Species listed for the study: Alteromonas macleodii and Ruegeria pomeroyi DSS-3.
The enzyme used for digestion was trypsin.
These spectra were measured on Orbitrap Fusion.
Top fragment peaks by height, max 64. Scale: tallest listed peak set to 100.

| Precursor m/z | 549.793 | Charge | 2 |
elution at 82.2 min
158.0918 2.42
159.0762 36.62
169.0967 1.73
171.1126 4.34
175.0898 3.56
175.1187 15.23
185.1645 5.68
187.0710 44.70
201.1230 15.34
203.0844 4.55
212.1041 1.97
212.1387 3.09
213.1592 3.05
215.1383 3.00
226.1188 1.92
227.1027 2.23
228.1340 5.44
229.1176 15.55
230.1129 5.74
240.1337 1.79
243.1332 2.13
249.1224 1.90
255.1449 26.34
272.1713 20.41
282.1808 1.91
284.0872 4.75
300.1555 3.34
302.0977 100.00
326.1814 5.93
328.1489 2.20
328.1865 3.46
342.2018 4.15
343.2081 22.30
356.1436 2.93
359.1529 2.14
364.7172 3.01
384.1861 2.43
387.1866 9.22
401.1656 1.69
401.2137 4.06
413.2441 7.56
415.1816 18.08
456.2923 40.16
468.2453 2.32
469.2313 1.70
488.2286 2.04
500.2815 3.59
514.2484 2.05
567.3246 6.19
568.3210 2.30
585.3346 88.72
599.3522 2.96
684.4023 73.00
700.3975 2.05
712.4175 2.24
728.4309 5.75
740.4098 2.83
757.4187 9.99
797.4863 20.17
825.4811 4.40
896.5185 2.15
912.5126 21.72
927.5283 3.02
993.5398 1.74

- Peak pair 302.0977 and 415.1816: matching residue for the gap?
  The gap equals 113.0839 and corresponds to leucine or isoleucine (L/I), which has a residue mass of 113.0841.

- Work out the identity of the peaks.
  {"y(1) +R": 175.1187, "y(2) +P": 272.1713, "y(3) +A": 343.2081, "y(4) +L": 456.2923, "y(5) +E": 585.3346, "y(6) +V": 684.4023, "y(7) +L": 797.4863, "y(8) +D": 912.5126, "b(2) +DA": 187.0710, "b(3) +D": 302.0977, "b(4) +L": 415.1816, "b(5) +V": 514.2484, "y(1)-NH3": 158.0918, "y(2)-NH3": 255.1449, "y(3)-NH3": 326.1814, "y(5)-H2O": 567.3246, "b(3)-H2O": 284.0872, "a(2)": 159.0762, "a(4)": 387.1866, "int. AP": 169.0967, "int. LV-CO": 185.1645, "int. DL-CO": 201.1230, "int. LV": 213.1592, "int. EL-CO": 215.1383, "int. DL": 229.1176, "int. EL": 243.1332, "int. LAP": 282.1808, "int. ADL": 300.1555, "int. DLV": 328.1865, "int. LVE": 342.2018}

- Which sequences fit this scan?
  DADLVELAPR (0.99)